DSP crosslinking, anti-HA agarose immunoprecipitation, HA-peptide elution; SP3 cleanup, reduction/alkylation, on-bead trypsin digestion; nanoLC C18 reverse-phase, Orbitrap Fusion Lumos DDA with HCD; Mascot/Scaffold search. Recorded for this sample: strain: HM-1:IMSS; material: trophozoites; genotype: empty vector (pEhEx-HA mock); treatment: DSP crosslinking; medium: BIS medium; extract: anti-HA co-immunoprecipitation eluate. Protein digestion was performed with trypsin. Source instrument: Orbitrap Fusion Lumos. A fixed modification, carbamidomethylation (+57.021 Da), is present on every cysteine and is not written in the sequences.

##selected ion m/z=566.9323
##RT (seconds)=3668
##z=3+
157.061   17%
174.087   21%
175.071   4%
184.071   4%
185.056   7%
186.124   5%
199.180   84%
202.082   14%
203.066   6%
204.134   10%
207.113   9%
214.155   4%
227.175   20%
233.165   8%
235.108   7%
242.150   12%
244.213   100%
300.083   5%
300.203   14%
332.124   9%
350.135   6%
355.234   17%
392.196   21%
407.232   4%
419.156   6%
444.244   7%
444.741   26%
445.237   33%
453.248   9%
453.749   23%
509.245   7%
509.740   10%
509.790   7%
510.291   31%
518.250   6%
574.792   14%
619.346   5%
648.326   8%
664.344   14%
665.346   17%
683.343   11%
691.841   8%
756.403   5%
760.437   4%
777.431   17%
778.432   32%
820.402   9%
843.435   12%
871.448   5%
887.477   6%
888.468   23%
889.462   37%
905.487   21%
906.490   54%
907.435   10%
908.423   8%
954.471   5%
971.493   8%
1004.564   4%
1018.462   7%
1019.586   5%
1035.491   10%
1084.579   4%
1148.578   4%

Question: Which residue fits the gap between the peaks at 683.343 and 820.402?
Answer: Observed 137.059, residue mass 137.059, matched to histidine (H).

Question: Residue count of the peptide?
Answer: 14 amino acid residues.

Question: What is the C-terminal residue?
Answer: Residue: lysine (K).

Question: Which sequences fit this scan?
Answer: NSDSFIQSHFEM(ox)LK (0.99)

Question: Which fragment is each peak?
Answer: {"174.087": "a2+", "202.082": "b2+", "574.792": "y9++", "843.435": "y7-CH4SO+", "683.343": "y5+", "907.435": "y7+", "1035.491": "y8+", "509.740": "y8-NH3++", "820.402": "y6+", "691.841": "y11++", "971.493": "y8-CH4SO+", "648.326": "y10++", "509.245": "y8-H2O++", "185.056": "b2-NH3+", "1018.462": "y8-NH3+", "518.250": "y8++", "619.346": "y5-CH4SO+", "300.083": "b3-NH3+", "756.403": "y6-CH4SO+", "1084.579": "y9-CH4SO+", "407.232": "y3+", "184.071": "b2-H2O+", "1148.578": "y9+"}